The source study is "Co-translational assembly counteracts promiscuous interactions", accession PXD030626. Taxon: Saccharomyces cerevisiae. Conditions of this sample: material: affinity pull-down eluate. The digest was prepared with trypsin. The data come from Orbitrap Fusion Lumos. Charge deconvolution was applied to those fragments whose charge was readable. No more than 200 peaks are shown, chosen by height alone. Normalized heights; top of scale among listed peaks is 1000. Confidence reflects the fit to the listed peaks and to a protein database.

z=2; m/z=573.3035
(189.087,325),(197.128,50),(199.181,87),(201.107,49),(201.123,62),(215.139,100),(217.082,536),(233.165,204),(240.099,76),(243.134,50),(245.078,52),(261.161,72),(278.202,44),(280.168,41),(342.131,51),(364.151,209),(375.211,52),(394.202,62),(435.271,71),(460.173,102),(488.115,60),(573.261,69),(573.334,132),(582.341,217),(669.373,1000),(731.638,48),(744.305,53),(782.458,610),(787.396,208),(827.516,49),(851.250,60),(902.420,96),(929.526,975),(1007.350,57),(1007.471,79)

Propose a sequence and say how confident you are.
{"SEFLSFLFR": "almost certain, 99%"}

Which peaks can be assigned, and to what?
435.271	y(3) +LFR
582.341	y(4) +F
669.373	y(5) +S
782.458	y(6) +L
929.526	y(7) +F
217.082	b(2) +SE
364.151	b(3) +F
189.087	a(2)
201.123	internal LS
233.165	internal FL-CO
261.161	internal FL

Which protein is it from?
Protein STE12 (STE12, P13574), residues 133 to 141.

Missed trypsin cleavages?
No.

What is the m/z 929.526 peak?
What appears at m/z 929.526 is y(7), namely the last 7 residues (FLSFLFR), charge 1+.